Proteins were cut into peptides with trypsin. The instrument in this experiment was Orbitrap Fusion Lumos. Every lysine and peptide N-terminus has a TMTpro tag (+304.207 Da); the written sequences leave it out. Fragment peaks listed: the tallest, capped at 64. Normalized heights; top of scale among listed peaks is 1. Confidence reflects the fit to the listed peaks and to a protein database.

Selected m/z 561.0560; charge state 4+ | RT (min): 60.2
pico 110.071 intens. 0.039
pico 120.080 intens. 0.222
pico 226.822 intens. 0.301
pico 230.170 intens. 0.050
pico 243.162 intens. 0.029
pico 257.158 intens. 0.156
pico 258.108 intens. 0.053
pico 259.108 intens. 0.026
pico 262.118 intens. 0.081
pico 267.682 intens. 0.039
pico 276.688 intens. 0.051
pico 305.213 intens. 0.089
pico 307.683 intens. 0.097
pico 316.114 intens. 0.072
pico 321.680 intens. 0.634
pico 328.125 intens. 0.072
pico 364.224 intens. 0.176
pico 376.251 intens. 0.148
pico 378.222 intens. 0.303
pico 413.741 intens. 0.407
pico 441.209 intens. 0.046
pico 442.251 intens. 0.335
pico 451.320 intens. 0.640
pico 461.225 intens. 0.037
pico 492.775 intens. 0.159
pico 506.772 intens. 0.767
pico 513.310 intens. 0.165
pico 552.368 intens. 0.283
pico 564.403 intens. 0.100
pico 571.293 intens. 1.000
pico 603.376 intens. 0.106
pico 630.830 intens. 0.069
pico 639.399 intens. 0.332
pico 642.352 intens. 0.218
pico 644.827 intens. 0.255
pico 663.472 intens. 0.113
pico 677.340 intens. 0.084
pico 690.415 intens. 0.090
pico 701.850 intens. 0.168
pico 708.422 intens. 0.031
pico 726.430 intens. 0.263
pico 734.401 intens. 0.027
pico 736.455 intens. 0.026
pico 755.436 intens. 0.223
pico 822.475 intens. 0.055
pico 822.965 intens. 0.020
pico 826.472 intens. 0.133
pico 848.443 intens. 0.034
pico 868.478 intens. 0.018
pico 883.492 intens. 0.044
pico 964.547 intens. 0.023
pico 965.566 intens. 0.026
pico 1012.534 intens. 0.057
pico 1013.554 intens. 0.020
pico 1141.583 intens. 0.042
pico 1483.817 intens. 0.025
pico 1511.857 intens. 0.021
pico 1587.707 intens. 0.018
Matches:
#1 AHEIAGEEFNLSSTK, 0.99
Elemental formula: C86[13C]14H159N21[15N]4O32
Calculated monoisotopic mass: 2240.1934 Da
Precursor mass error: +0.7 ppm
Intensity explained: 80%
Observed mass: 2240.195 Da
Stretches of unproven order: none
Fragment ions: 110.071 = imm(H), 120.080 = imm(F), 257.158 = b2 2+, 258.108 = AGE internal, 262.118 = FN internal, 267.682 = y2-H2O 2+, 276.688 = y2 2+, 305.213 = tag ion, 316.114 = GEE internal, 321.680 = b3 2+, 376.251 = b1, 378.222 = b4 2+, 413.741 = b5 2+, 442.251 = b6 2+, 451.320 = y1, 506.772 = b7 2+, 513.310 = b2, 552.368 = y2, 571.293 = b8 2+, 639.399 = y3, 642.352 = b3, 644.827 = b9 2+, 701.850 = b10 2+, 708.422 = y4-H2O, 726.430 = y4, 755.436 = b4, 826.472 = b5, 883.492 = b6, 1012.534 = b7, 1141.583 = b8